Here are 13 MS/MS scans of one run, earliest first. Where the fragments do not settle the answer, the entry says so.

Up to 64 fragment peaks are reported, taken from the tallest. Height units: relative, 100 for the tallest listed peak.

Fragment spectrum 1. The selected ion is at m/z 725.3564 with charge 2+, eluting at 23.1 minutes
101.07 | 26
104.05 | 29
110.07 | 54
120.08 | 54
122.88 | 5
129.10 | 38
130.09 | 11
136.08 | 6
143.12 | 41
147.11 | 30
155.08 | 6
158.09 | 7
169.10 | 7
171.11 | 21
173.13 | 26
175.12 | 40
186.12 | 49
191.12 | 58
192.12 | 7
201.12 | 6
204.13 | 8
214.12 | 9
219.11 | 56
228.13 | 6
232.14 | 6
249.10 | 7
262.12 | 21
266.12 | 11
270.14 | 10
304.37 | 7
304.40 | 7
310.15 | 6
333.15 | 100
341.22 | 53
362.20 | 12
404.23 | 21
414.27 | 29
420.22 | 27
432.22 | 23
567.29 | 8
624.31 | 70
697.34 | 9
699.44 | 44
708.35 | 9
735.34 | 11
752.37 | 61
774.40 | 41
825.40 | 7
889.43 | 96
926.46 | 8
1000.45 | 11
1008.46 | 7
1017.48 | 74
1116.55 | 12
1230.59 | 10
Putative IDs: {"AFNVQHQGFSTGR isolated at M+1": "99%"}
Formula: C63H93N21O19
Share of listed intensity explained: 66%
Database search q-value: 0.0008
Fragment assignments: 333.15: b3, 889.43: y8, 1017.48: y9, 624.31: y6, 752.37: y7, 191.12: a2, 219.11: b2, 110.07: imm H, 120.08: imm F, 186.12: int NV-CO, 175.12: y1, 420.22: y4, 101.07: imm Q, 432.22: b4, 404.23: a4, 262.12: int FN, 1116.55: y10, 266.12: int QH, 735.34: y7-NH3, 1000.45: y9-NH3, 1230.59: y11, 214.12: int NV, 697.34: b6, 567.29: y5, 825.40: b7, 158.09: y1-NH3, 232.14: y2, 228.13: int VQ

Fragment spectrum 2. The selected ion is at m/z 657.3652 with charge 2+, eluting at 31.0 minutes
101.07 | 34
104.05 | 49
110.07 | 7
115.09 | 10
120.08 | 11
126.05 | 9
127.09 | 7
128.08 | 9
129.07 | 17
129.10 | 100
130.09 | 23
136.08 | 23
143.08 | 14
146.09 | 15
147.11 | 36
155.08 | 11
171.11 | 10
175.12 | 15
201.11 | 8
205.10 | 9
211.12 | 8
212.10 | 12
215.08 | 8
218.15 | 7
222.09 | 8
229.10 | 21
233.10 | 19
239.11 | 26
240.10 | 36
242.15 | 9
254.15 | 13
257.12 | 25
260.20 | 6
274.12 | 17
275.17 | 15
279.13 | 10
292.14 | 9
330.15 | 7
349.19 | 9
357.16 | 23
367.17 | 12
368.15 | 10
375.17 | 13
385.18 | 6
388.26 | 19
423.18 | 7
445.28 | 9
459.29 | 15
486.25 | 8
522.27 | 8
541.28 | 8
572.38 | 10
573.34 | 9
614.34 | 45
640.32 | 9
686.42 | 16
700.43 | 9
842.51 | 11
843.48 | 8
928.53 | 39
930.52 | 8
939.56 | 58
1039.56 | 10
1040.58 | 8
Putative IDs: {"QQQPMQLALGAK isolated at M+1": "90%"}
Formula: C56H97N17O17S
Share of listed intensity explained: 49%
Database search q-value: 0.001
Fragment assignments: 129.10: y1-H2O, 104.05: imm M, 928.53: y9, 240.10: b2-NH3, 147.11: y1, 101.07: a1, 239.11: b2-H2O, 257.12: b2, 357.16: int QPM, 130.09: y1-NH3, 388.26: y4, 275.17: y3, 459.29: y5, 367.17: b3-H2O, 368.15: b3-NH3, 572.38: y6, 1039.56: y10-NH3, 242.15: int ALG, 700.43: y7, 541.28: int PMQLA, 218.15: y2, 385.18: b3

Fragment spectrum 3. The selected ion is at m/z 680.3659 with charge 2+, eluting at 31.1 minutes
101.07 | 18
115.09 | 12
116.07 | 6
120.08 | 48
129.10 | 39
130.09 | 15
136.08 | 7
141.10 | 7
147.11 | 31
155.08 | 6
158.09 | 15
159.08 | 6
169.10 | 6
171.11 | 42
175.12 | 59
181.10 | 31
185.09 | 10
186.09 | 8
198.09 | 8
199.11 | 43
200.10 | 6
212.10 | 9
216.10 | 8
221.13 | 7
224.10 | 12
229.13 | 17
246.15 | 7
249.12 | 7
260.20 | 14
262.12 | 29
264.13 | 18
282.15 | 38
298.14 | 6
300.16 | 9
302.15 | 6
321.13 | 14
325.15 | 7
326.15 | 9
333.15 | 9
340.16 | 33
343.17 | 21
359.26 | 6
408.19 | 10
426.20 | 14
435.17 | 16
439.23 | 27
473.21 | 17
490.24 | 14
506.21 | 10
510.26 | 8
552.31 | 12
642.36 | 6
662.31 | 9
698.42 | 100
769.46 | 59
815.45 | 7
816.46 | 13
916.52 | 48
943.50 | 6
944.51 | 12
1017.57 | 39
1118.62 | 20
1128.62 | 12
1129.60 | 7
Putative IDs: {"GAP(ox)TTFAPNQVIK": "70%"}
Fragment assignments: 698.42: y6, 769.46: y7, 916.52: y8, 120.08: imm F, 129.10: y1-H2O, 1017.57: y9, 340.16: int PNQ, 147.11: y1, 439.23: int PNQV, 1118.62: y10, 101.07: a2, 130.09: y1-NH3, 426.20: b5-H2O, 260.20: y2, 224.10: b3-H2O, 552.31: int PNQVI, 662.31: b7, 325.15: b4-H2O, 359.26: y3

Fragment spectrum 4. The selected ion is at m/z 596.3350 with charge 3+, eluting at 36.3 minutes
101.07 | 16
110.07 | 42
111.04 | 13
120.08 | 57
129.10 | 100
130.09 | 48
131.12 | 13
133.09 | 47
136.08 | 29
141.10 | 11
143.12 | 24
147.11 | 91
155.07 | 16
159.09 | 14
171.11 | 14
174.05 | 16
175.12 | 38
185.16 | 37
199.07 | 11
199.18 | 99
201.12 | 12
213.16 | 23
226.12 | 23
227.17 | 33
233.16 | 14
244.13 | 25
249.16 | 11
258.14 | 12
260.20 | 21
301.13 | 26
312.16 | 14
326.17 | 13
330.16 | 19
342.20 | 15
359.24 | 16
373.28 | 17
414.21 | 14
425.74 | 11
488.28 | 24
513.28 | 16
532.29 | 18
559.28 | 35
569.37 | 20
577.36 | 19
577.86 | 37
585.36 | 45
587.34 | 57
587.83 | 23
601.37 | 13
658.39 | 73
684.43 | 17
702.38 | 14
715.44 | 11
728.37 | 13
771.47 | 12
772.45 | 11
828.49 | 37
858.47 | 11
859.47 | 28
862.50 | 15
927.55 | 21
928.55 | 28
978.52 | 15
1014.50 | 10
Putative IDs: {"HYIVTGGTQGLGLEIAR isolated at M+2": "90%"}
Formula: C79H129N23O24
Share of listed intensity explained: 23%
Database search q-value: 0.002
Fragment assignments: 658.39: y6, 110.07: imm H, 175.12: y1, 828.49: y8, 136.08: imm Y, 301.13: b2, 488.28: y4, 513.28: b4, 101.07: imm Q, 359.24: y3, 414.21: b3, 728.37: b7, 601.37: y5, 771.47: y7, 258.14: int VTG, 1014.50: b10

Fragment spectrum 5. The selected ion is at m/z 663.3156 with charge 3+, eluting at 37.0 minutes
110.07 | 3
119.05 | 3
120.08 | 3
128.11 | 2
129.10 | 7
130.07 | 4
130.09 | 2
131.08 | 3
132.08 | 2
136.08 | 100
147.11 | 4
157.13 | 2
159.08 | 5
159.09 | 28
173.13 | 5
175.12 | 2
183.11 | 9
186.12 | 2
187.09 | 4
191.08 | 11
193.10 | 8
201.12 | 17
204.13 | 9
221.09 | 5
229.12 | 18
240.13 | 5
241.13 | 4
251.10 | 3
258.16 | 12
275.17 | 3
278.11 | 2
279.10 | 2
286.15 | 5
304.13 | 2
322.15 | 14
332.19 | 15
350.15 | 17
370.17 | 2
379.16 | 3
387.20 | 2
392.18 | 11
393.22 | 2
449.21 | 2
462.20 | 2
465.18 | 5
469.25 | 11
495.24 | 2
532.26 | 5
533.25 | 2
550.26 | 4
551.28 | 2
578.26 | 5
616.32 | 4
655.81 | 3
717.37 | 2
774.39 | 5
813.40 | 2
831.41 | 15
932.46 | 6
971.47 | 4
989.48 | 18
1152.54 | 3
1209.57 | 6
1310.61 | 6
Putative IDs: {"LDYWVTGYGTGGTFHGAGK isolated at M+1": "99%"}
Formula: C92H127N23O27
Share of listed intensity explained: 85%
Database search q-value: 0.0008
Fragment assignments: 136.08: imm Y, 159.09: imm W, 229.12: b2, 989.48: y11, 201.12: a2, 350.15: int YW, 831.41: y9, 332.19: y4, 322.15: int YW-CO, 258.16: int WV-CO, 392.18: b3, 469.25: y5, 204.13: y2, 193.10: int GY-CO, 129.10: y1-H2O, 932.46: y10, 1310.61: y14, 1209.57: y13, 465.18: int DYW, 159.08: int TG, 774.39: y8, 286.15: int WV, 221.09: int GY, 578.26: b4, 971.47: y11-H2O, 550.26: a4, 616.32: y6, 147.11: y1, 120.08: imm F, 275.17: y3, 1152.54: y12, 131.08: int TG-CO, 655.81: y14 2+, 110.07: imm H, 251.10: int DY-CO, 379.16: int TGYG, 186.12: y2-H2O, 717.37: y7, 495.24: y11 2+, 279.10: int DY, 449.21: int YWV, 130.09: y1-NH3, 813.40: y9-H2O, 278.11: int GYG, 387.20: int WVT

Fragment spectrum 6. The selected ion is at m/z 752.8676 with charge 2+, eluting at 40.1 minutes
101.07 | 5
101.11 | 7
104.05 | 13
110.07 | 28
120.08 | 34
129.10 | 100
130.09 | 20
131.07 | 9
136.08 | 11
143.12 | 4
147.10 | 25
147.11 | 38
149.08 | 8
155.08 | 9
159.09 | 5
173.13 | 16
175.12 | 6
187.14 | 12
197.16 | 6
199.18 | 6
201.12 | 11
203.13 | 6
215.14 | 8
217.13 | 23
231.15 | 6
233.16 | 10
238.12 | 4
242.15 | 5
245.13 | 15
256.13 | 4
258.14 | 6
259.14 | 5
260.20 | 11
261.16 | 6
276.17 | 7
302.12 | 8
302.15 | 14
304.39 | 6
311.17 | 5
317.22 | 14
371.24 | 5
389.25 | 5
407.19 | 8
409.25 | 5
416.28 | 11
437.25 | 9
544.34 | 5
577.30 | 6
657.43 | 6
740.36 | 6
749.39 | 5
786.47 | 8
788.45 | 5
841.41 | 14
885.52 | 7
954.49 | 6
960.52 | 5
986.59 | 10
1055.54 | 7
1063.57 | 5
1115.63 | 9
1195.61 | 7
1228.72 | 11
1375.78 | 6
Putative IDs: {"FPGM(ox)TITYGLMEK isolated at M+1": "98%"}
Formula: C68H106N14O20S2
Share of listed intensity explained: 49%
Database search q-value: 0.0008
Fragment assignments: 129.10: y1-H2O, 147.11: y1, 120.08: imm F, 217.13: a2, 130.09: y1-NH3, 245.13: b2, 302.15: b3, 841.41: y7, 104.05: imm M, 136.08: imm Y, 302.12: int PGM(ox), 407.19: y3, 1055.54: y9, 1195.61: y11-CH4SO, 101.11: imm K, 954.49: y8, 740.36: y6, 577.30: y5, 258.14: y2-H2O

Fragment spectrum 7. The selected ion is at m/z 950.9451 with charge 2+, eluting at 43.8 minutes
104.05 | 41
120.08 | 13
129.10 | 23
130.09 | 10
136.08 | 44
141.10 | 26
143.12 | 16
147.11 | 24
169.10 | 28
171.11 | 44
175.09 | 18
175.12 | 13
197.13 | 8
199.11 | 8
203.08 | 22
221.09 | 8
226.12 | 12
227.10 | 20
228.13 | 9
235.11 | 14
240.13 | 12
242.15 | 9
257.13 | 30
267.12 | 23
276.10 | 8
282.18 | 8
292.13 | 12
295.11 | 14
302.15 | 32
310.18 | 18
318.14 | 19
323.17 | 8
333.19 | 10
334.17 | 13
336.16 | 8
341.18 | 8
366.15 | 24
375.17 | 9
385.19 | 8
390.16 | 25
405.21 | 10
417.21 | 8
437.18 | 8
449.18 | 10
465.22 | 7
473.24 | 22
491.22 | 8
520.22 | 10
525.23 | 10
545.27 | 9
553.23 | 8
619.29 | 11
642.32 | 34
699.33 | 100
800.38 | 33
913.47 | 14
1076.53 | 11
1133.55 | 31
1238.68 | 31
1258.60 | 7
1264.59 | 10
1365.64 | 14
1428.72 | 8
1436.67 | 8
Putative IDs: {"VAMYATMGYITP(ox)EFYK": "45%"}
Fragment assignments: 699.33: y5, 171.11: b2, 136.08: imm Y, 104.05: imm M, 800.38: y6, 302.15: b3, 1133.55: y9, 390.16: int P(ox)EF, 147.11: y1, 366.15: int AMY, 129.10: y1-H2O, 267.12: int MY-CO, 203.08: int AM, 318.14: int YAT-H2O, 175.09: int AM-CO, 310.18: y2, 143.12: a2, 235.11: int YA, 1365.64: y11, 913.47: y7, 295.11: int MY, 120.08: imm F, 334.17: int GYI, 1076.53: y8, 619.29: b6-H2O, 130.09: y1-NH3, 1264.59: y10, 336.16: int YAT, 1436.67: y12, 553.23: int P(ox)EFY, 437.18: int AMYA, 221.09: int GY, 465.22: b4

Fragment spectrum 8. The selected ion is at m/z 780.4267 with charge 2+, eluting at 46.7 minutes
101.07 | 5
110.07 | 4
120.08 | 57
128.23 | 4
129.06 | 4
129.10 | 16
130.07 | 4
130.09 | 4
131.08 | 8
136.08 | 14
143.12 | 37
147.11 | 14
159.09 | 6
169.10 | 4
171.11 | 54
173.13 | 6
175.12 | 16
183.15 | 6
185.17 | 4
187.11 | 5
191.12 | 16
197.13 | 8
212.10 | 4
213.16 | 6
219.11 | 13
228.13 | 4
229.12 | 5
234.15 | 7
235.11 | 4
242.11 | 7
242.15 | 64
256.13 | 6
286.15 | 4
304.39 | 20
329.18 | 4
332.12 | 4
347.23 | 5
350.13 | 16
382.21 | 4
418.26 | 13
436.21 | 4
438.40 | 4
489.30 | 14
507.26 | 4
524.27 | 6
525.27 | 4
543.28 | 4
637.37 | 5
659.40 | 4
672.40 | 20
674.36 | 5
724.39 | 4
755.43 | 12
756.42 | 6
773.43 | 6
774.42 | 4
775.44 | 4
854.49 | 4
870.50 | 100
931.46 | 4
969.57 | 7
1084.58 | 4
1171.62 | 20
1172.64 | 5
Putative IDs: {"GLAFSDVPNGLAALSK": "99%"}
Formula: C70H114N18O22
Share of listed intensity explained: 68%
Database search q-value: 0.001
Fragment assignments: 870.50: y9, 242.15: b3, 120.08: imm F, 171.11: b2, 143.12: a2, 1171.62: y12, 350.13: int FSD, 129.10: y1-H2O, 191.12: int AF-CO, 147.11: y1, 489.30: y5, 219.11: int AF, 418.26: y4, 755.43: y8-H2O, 197.13: int VP, 969.57: y10, 234.15: y2, 756.42: y8-NH3, 347.23: y3, 659.40: y7, 382.21: int PNGL, 212.10: int PN, 332.12: int FSD-H2O, 130.09: y1-NH3, 235.11: int FS

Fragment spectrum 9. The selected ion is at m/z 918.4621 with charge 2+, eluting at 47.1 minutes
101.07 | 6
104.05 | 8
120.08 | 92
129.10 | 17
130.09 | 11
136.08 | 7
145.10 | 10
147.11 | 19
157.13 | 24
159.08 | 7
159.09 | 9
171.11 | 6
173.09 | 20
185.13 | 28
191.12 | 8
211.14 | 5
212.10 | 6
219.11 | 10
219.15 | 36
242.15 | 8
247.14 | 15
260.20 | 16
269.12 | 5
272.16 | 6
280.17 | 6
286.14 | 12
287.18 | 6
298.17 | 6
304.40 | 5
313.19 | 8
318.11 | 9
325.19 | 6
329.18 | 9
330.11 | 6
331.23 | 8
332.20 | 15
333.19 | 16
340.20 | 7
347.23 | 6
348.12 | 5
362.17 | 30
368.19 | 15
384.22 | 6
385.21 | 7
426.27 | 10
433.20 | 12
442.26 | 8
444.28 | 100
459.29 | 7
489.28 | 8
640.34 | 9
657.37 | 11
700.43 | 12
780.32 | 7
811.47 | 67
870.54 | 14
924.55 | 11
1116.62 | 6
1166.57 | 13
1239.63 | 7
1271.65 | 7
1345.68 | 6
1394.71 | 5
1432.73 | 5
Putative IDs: {"FVDAMDTMIPNGVPSLK isolated at M+1": "99%"}
Formula: C81H131N19O25S2
Share of listed intensity explained: 61%
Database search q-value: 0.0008
Fragment assignments: 444.28: y4, 120.08: imm F, 811.47: y8, 219.15: a2, 362.17: b3, 147.11: y1, 129.10: y1-H2O, 260.20: y2, 247.14: b2, 368.19: int PNGV, 433.20: b4, 286.14: int VDA, 924.55: y9, 130.09: y1-NH3, 426.27: y4-H2O, 318.11: int DAM, 104.05: imm M, 1271.65: y12, 780.32: b7, 212.10: int PN, 298.17: int PSL, 330.11: int MDT-H2O, 280.17: int PSL-H2O, 325.19: int IPN, 347.23: y3, 348.12: int MDT, 269.12: int PNG, 211.14: int IP

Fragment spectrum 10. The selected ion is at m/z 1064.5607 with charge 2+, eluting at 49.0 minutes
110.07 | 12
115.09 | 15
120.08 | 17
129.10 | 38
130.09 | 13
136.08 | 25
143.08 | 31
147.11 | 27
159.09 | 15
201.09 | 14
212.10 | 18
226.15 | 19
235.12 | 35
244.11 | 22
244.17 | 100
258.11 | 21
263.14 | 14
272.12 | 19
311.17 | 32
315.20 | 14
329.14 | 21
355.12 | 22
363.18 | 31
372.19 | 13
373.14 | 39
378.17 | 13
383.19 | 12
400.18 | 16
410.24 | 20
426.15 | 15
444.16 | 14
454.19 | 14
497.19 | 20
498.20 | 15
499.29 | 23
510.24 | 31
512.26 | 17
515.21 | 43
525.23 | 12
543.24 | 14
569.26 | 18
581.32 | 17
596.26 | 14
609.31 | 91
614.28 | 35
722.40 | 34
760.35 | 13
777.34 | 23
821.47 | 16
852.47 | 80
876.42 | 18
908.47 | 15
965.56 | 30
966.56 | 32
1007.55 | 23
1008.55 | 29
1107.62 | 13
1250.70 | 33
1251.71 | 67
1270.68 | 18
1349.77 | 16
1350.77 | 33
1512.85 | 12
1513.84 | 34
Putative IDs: {"AAEGADVYVWVLPHQFVPK isolated at M+2": "99%"}
Formula: C102H148N24O26
Share of listed intensity explained: 66%
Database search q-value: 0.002
Fragment assignments: 244.17: y2, 609.31: int PHQFV, 852.47: y7, 1251.71: y10 iso1, 515.21: b6, 373.14: int EGAD, 129.10: y1-H2O, 614.28: b7, 1250.70: y10, 1350.77: y11 iso1, 966.56: y8 iso1, 363.18: int PHQ, 510.24: int PHQF, 143.08: b2, 965.56: y8, 147.11: y1, 136.08: imm Y, 777.34: b8, 258.11: int AEG, 329.14: b4, 497.19: b6-H2O, 226.15: y2-H2O, 272.12: b3, 120.08: imm F, 512.26: int HQFV, 1349.77: y11, 400.18: b5, 115.09: a2, 159.09: imm W, 596.26: b7-H2O, 372.19: a5, 378.17: int DVY, 130.09: y1-NH3, 1512.85: y12, 110.07: imm H

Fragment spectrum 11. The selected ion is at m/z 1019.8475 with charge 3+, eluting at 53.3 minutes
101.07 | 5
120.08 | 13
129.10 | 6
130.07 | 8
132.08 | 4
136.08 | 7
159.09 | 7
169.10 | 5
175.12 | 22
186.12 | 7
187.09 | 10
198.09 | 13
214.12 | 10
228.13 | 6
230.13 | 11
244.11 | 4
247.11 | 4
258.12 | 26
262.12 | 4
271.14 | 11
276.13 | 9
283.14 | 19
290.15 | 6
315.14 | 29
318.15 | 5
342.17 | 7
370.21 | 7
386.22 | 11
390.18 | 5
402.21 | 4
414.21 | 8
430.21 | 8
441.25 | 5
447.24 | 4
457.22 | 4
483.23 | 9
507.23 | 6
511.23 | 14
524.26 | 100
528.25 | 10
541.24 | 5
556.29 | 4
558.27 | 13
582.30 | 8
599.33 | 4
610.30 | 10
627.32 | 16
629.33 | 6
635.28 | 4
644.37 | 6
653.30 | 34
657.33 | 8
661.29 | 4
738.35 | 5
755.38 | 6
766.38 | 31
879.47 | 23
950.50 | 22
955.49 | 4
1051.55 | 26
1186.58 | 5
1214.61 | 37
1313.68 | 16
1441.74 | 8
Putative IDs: {"AWGVNVQSLSGSPANFQVYTALLEPHDR isolated at M+1": "95%"}
Formula: C137H206N38O42
Share of listed intensity explained: 87%
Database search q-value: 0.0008
Fragment assignments: 524.26: y4, 1214.61: y10, 653.30: y5, 766.38: y6, 315.14: b3, 1051.55: y9, 258.12: b2, 879.47: y7, 175.12: y1, 950.50: y8, 283.14: int PAN, 1313.68: y11, 627.32: b6, 511.23: b5-NH3, 558.27: int PANFQ, 120.08: imm F, 271.14: int GVN, 386.22: a4, 230.13: a2, 528.25: b5, 214.12: int VN, 610.30: b6-NH3, 276.13: int FQ, 414.21: b4, 1441.74: y12, 430.21: int PANF, 657.33: int PANFQV, 370.21: int GVNV, 186.12: int VN-CO, 159.09: imm W, 136.08: imm Y, 342.17: int NVQ, 755.38: b7, 507.23: y4-NH3, 290.15: y2, 228.13: int VQ, 169.10: int PA, 101.07: imm Q, 441.25: int VNVQ, 738.35: b7-NH3, 318.15: y5-H2O 2+, 1186.58: b12, 390.18: int NFQ, 635.28: y5-H2O, 262.12: int NF, 599.33: a6, 457.22: int WGVN, 955.49: b9, 244.11: int WG

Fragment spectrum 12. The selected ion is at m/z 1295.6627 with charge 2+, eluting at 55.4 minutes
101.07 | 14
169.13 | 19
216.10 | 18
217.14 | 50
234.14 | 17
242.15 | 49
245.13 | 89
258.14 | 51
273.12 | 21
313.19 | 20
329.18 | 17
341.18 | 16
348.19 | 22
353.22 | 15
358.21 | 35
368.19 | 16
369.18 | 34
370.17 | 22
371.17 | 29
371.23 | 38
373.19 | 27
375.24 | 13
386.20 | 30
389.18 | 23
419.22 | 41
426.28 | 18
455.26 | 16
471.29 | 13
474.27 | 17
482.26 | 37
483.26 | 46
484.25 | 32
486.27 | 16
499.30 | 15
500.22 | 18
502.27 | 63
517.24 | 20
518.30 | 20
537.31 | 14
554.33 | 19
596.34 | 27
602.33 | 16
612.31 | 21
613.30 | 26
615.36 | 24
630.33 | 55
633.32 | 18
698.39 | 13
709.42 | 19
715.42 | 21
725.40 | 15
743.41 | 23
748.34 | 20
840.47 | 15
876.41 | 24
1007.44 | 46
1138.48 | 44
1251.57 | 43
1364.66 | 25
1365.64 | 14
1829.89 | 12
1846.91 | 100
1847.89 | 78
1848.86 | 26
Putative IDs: {"LMLQSGIPASNIILMMQDDVANSK isolated at M+1": "95%"}
Formula: C110H189N29O36S3
Share of listed intensity explained: 61%
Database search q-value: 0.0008
Fragment assignments: 1846.91: y17, 245.13: b2, 630.33: b6, 258.14: int SGI, 217.14: a2, 242.15: int LQ, 483.26: int PASNI, 1007.44: y9, 1138.48: y10, 1251.57: y11, 419.22: y4, 358.21: b3, 386.20: int LQSG, 596.34: int PASNII, 373.19: int MLQ, 613.30: b6-NH3, 1364.66: y12, 876.41: y8, 743.41: b7, 370.17: int PASN, 348.19: y3, 715.42: a7, 273.12: int QSG, 518.30: y5, 748.34: y7, 633.32: y6, 216.10: int QS, 329.18: int LQS, 234.14: y2, 486.27: b4, 602.33: a6, 725.40: b7-H2O, 840.47: b8, 101.07: imm Q

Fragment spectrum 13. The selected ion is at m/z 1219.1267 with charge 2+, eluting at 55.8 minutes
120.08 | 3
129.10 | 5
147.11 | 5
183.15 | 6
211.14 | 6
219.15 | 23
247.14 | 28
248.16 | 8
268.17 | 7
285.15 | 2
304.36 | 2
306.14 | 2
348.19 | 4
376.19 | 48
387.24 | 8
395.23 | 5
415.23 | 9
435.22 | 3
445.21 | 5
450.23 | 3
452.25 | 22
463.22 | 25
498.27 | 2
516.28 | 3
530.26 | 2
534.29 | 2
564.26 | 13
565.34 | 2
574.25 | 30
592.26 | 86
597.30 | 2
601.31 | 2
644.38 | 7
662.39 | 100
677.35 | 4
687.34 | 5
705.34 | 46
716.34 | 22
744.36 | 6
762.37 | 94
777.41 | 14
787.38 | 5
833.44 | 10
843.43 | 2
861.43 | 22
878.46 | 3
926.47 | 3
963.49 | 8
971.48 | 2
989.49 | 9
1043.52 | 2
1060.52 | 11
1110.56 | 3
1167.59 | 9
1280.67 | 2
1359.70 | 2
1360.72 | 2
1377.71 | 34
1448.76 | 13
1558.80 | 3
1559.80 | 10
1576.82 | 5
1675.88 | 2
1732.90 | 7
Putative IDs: no confident match

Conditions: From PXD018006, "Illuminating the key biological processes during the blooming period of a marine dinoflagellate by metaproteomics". The origin of the sample is Prorocentrum donghaiense. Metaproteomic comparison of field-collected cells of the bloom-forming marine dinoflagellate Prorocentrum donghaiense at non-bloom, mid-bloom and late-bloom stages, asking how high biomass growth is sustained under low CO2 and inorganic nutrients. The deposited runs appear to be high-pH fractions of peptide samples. Experimental condition: material: cells (field phytoplankton); setting: coastal sea, dinoflagellate bloom area; extract: tryptic peptides, high-pH reversed-phase fraction. Protease for the digest: trypsin. Instrument and fragmentation method: Q Exactive HF, HCD.